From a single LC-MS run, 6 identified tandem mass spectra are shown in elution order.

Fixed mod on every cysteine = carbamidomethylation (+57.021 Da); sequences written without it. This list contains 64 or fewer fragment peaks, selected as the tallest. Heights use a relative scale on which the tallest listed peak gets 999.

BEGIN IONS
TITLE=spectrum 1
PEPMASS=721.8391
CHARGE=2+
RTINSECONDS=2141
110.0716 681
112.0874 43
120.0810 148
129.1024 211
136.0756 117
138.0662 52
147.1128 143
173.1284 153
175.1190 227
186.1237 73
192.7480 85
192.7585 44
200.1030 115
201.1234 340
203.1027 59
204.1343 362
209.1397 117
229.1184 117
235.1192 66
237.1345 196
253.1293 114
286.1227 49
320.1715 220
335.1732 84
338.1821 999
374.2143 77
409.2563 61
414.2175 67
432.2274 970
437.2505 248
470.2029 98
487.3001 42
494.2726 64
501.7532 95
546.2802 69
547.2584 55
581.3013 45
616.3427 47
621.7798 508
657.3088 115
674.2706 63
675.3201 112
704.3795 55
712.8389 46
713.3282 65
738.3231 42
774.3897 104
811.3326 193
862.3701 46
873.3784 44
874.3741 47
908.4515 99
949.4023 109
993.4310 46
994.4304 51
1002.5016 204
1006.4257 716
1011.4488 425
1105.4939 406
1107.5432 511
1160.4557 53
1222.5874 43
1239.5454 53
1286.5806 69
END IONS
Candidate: SLHVGSNNSDPMGK
Assignment confidence: almost certain
Chemical formula: C58H95N19O22S
Calculated monoisotopic mass: 1441.6620 Da
Fragment assignments: {"b3": 338.1821, "y4": 432.2274, "y10": 1006.4257, "imm(H)": 110.0716, "y12²⁺": 621.7798, "b10": 1011.4488, "y11": 1105.4939, "y2": 204.1343, "b2": 201.1234, "b4": 437.2505, "b3-H2O": 320.1715, "y1-H2O": 129.1024, "internal-HV": 237.1345, "a2": 173.1284, "y1": 147.1128, "internal-HV-CO": 209.1397, "y9": 949.4023, "y3": 335.1732, "y2-H2O": 186.1237, "y4-H2O": 414.2175, "p-NH3²⁺": 713.3282, "b5": 494.2726, "a4": 409.2563, "y5": 547.2584, "b12": 1239.5454, "b10-NH3": 994.4304, "internal-PMG": 286.1227, "b10-H2O": 993.4310, "y8": 862.3701, "p-H2O²⁺": 712.8389, "b6": 581.3013}

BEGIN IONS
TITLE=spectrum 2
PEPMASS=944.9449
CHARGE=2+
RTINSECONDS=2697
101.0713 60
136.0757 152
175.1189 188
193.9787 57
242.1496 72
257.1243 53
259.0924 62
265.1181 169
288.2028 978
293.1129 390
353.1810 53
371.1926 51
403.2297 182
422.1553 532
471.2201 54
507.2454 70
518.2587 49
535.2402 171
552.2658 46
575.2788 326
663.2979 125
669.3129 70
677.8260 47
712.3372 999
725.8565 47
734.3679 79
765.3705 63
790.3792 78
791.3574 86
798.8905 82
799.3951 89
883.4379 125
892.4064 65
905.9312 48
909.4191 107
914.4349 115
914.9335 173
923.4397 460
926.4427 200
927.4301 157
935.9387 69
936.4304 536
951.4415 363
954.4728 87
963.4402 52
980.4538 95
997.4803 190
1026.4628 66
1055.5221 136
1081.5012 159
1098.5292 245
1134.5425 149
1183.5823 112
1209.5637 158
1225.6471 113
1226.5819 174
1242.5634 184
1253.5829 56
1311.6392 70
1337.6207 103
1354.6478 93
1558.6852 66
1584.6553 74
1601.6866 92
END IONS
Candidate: YEELQQTAGR(+0.98)HGDDLR
Assignment confidence: almost certain
Chemical formula: C78H121N25O30
Calculated monoisotopic mass: 1887.8711 Da
Fragment assignments: {"y6": 712.3372, "y2": 288.2028, "p-NH3²⁺": 936.4304, "b3": 422.1553, "b2": 293.1129, "y5": 575.2788, "y10": 1098.5292, "y8": 926.4427, "y9": 997.4803, "y1": 175.1189, "y3": 403.2297, "y11": 1226.5819, "b4": 535.2402, "a2": 265.1181, "y10-NH3": 1081.5012, "y11-NH3": 1209.5637, "imm(Y)": 136.0757, "b5": 663.2979, "y8-NH3": 909.4191, "y12-NH3": 1337.6207, "y9-NH3": 980.4538, "y12": 1354.6478, "b14": 1601.6866, "y14²⁺ isotope": 799.3951, "b6": 791.3574, "y14²⁺": 798.8905, "y13²⁺": 734.3679, "y14-NH3²⁺": 790.3792, "b14-NH3": 1584.6553, "internal-LQ": 242.1496, "y12-NH3²⁺": 669.3129, "a4": 507.2454, "p-H2O²⁺": 935.9387, "b7": 892.4064, "internal-EE": 259.0924, "imm(Q)": 101.0713, "internal-QQ": 257.1243, "internal-ELQ-H2O": 353.1810, "b8": 963.4402, "internal-ELQ": 371.1926, "y4": 518.2587, "y12²⁺": 677.8260, "y13-NH3²⁺": 725.8565}

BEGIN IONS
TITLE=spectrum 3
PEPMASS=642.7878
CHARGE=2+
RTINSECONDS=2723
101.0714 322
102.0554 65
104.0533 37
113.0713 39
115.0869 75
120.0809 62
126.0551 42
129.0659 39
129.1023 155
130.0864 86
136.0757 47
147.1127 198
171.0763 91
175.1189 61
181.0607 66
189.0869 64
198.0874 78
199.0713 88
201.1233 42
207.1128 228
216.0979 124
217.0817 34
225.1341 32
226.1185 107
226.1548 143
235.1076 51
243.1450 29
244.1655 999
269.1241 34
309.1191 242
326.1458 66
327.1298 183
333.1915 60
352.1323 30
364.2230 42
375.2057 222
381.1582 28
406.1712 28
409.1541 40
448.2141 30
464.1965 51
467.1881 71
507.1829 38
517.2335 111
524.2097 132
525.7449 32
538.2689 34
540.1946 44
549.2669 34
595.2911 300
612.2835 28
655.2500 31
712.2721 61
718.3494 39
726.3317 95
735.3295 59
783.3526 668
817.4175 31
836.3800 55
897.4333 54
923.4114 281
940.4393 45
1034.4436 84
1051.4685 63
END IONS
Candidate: ESQR(+0.98)GMGYMPK
Assignment confidence: almost certain
Chemical formula: C53H85N15O18S2
Calculated monoisotopic mass: 1283.5638 Da
Fragment assignments: {"y2": 244.1655, "y7": 783.3526, "imm(Q)": 101.0714, "y5": 595.2911, "y8-NH3": 923.4114, "y3": 375.2057, "y1": 147.1127, "b3-H2O": 327.1298, "y1-H2O": 129.1023, "y2-H2O": 226.1548, "internal-SQ": 216.0979, "y6": 726.3317, "b2-H2O": 199.0713, "y1-NH3": 130.0864, "internal-SQ-H2O": 198.0874, "a1": 102.0554, "a2": 189.0869, "y9-NH3": 1051.4685, "imm(Y)": 136.0757, "y8": 940.4393, "internal-GMGY": 409.1541, "imm(M)": 104.0533, "b2": 217.0817, "y4": 538.2689, "internal-MGY": 352.1323}

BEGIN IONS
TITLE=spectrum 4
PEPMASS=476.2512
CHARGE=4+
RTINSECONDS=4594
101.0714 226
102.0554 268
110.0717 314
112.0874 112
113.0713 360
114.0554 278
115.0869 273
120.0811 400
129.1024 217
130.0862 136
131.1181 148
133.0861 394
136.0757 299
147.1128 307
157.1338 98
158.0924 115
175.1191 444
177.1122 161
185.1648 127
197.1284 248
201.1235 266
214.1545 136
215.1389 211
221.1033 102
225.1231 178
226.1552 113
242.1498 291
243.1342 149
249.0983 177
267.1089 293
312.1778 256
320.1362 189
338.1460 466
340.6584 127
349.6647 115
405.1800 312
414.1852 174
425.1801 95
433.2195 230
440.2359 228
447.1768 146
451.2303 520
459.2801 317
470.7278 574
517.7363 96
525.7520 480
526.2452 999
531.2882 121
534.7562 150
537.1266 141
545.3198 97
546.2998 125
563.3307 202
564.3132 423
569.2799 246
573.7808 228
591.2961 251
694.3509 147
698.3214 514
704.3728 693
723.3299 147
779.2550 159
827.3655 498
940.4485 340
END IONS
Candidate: EHALLR(+0.98)LQLEEEQHR
Assignment confidence: highly likely
Next best: EHALLRLQ(+0.98)LEEEQHR - less likely
The doubt is over which residue is modified.
Chemical formula: C81H132N26O27
Calculated monoisotopic mass: 1900.9755 Da
Fragment assignments for the first candidate: {"y8-NH3²⁺": 526.2452, "b6-NH3": 704.3728, "y7²⁺": 470.7278, "b4": 451.2303, "y5": 698.3214, "y6": 827.3655, "y8-H2O²⁺": 525.7520, "b3": 338.1460, "y1": 175.1191, "b5": 564.3132, "y7": 940.4485, "imm(H)": 110.0717, "y6-H2O²⁺": 405.1800, "b2": 267.1089, "internal-LQ": 242.1498, "a1": 102.0554, "y2": 312.1778, "y9²⁺": 591.2961, "y4": 569.2799, "b4-H2O": 433.2195, "y3": 440.2359, "imm(Q)": 101.0714, "internal-LE-CO": 215.1389, "b3-H2O": 320.1362, "internal-LE-H2O": 225.1231, "b2-H2O": 249.0983, "y6²⁺": 414.1852, "y8²⁺": 534.7562, "internal-LE": 243.1342, "internal-LQ-CO": 214.1545, "y5-H2O²⁺": 340.6584, "b5-H2O": 546.2998, "y5²⁺": 349.6647, "y1-NH3": 158.0924, "imm(R-NH3)": 112.0874}

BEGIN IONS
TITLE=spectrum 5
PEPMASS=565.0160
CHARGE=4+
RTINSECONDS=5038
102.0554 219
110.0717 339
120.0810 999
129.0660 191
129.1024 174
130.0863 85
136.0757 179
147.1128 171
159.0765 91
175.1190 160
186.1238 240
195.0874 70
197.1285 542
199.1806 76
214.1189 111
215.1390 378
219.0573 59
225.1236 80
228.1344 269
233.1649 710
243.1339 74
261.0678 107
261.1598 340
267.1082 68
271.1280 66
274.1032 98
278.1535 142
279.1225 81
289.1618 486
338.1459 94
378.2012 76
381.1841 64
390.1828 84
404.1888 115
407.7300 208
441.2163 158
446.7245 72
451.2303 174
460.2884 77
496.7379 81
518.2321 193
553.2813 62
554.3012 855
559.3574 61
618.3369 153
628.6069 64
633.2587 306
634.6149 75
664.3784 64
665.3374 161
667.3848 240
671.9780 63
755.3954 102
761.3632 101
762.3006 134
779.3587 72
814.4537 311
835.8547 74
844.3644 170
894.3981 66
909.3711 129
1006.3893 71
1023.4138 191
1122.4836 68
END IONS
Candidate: EIINVGHSFHVNFEDNDNR with an M+1 precursor
Assignment confidence: highly likely
Chemical formula: C97H142N30O33
Calculated monoisotopic mass: 2255.0356 Da
Fragment assignments: {"imm(F)": 120.0810, "y2": 289.1618, "a2": 215.1390, "imm(H)": 110.0717, "y5": 633.2587, "a1": 102.0554, "y4": 518.2321, "y8": 1023.4138, "y14²⁺": 844.3644, "b12-H2O²⁺": 665.3374, "y1": 175.1190, "y6": 762.3006, "y7": 909.3711, "y3": 404.1888, "b2-H2O": 225.1236, "b2": 243.1339, "y14-NH3²⁺": 835.8547, "y8-NH3": 1006.3893, "y9": 1122.4836, "y17³⁺": 671.9780}

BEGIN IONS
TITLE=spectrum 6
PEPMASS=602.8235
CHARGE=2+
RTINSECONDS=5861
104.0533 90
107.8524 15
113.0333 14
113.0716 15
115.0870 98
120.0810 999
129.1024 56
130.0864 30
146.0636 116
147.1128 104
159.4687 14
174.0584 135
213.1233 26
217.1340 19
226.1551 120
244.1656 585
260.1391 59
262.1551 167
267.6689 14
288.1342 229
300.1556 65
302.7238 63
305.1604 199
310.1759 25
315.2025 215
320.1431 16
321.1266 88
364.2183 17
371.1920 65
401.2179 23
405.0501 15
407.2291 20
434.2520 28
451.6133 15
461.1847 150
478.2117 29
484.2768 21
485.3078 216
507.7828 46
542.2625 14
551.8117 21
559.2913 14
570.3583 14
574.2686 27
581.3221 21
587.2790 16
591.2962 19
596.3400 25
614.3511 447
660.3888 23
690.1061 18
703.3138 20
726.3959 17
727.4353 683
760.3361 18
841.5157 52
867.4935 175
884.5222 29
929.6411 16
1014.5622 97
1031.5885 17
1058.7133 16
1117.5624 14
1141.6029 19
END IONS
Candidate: (+43.01)-MFRIEGLAPK
Assignment confidence: highly likely
Chemical formula: C54H89N15O14S
Calculated monoisotopic mass: 1203.6434 Da
Fragment assignments: {"imm(F)": 120.0810, "y7": 727.4353, "y2": 244.1656, "y6": 614.3511, "y5": 485.3078, "y3": 315.2025, "y2-H2O": 226.1551, "y1": 147.1128, "imm(M)": 104.0533, "internal-EGLA": 371.1920, "internal-IEG": 300.1556, "y1-H2O": 129.1024, "y1-NH3": 130.0864, "y6-H2O": 596.3400, "y7²⁺": 364.2183}

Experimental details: Derived from Homo sapiens. Sample conditions: material: saliva; clinical group: healthy; fraction: 8. The enzyme used for digestion was trypsin. Fragmentation type: HCD.